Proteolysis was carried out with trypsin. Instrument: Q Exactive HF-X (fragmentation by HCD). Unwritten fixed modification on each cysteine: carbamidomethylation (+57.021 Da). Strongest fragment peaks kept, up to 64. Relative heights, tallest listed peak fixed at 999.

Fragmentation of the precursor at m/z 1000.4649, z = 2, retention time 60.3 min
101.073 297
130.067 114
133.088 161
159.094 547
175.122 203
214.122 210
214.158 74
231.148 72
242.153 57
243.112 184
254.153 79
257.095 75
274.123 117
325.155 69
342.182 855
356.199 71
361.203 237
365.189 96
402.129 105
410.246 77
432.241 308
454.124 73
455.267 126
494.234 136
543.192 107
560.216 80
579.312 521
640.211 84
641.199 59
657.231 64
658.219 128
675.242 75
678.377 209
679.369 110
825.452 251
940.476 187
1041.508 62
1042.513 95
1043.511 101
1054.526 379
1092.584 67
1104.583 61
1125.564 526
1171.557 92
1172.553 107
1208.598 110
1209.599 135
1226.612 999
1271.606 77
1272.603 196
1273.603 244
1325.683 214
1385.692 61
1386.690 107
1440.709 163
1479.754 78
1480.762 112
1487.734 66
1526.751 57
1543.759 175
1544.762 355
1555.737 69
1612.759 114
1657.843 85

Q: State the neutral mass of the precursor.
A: 1998.915 Da, obtained as 2 × (m/z − 1.00728).

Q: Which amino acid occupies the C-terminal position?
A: The residue is arginine (R).

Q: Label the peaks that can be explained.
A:
mz,ion
175.122,y1+
361.203,y2+
432.241,y3+
579.312,y4+
678.377,y5+
825.452,y6+
940.476,y7+
1054.526,y8+
1125.564,y9+
1226.612,y10+
1325.683,y11+
1440.709,y12+
1555.737,y13+
1612.759,y14+
274.123,b2+
560.216,b5+
675.242,b6+
1208.598,y10-H2O+
543.192,b5-NH3+
657.231,b6-H2O+
658.219,b6-NH3+
402.129,int(NGDD)
159.094,Imm-W
1209.599,y10-H2O+ isotope

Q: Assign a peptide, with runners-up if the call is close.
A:
  WSNGDDVTANDFVFAWR	0.99
Likely co-fragmented peptide: VNQIGTLTETFDAIEM[+15.9949]AK (2+, m/z 999.01): b2+ 214.122, b3+ 342.182, y3+ 365.189, b4+ 455.267, y4+ 494.234, y9+ 1041.508, y11+ 1271.606